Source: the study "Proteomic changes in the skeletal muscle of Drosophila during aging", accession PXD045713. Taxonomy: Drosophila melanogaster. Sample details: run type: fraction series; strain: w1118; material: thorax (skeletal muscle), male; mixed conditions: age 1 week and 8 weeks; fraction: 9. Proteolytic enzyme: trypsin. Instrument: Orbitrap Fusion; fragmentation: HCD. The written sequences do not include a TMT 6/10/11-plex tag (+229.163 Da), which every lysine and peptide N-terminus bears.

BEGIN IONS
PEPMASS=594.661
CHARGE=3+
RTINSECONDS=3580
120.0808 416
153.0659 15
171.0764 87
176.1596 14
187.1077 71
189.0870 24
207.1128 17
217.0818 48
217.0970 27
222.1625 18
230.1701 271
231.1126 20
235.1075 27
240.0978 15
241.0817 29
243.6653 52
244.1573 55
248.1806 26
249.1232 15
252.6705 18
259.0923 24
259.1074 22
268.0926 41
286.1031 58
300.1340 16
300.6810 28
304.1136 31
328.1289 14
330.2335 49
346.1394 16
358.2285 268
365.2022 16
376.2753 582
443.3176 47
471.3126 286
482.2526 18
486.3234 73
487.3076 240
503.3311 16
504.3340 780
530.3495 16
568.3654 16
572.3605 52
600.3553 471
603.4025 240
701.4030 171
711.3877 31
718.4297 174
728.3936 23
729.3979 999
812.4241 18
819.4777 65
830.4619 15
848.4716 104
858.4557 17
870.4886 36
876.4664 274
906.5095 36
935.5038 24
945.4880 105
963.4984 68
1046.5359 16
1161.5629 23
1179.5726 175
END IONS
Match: QIEEFSTDVQK (confidence 99%)
Source protein: 1-phosphatidylinositol 4,5-bisphosphate phosphodiesterase (norpA, P13217)
Species: Drosophila melanogaster
Measured neutral mass: 1780.961 Da
Order taken from the database: none
Ions assigned: 376.2753: y1 +K; 504.3340: y2 +Q; 252.6705: y2²⁺; 603.4025: y3 +V; 718.4297: y4 +D; 819.4777: y5 +T; 906.5095: y6 +S; 358.2285: b1 +Q; 471.3126: b2 +I; 600.3553: b3 +E; 729.3979: b4 +E; 876.4664: b5 +F; 963.4984: b6 +S; 1179.5726: b8 +TD; 486.3234: y2-H2O; 487.3076: y2-NH3; 244.1573: y2-NH3²⁺; 701.4030: y4-NH3; 711.3877: b4-H2O; 858.4557: b5-H2O; 945.4880: b6-H2O; 1046.5359: b7-H2O; 1161.5629: b8-H2O; 330.2335: a1; 443.3176: a2; 572.3605: a3; 848.4716: a5; 935.5038: a6; 171.0764: int ST-H2O; 189.0870: int ST; 207.1128: int FS-CO; 217.0818: int TD; 217.0970: int FS-H2O; 235.1075: int FS; 241.0817: int EE-H2O; 259.0923: int EE; 286.1031: int STD-H2O; 304.1136: int STD; 120.0808: imm(F); 230.1701: cleaved tag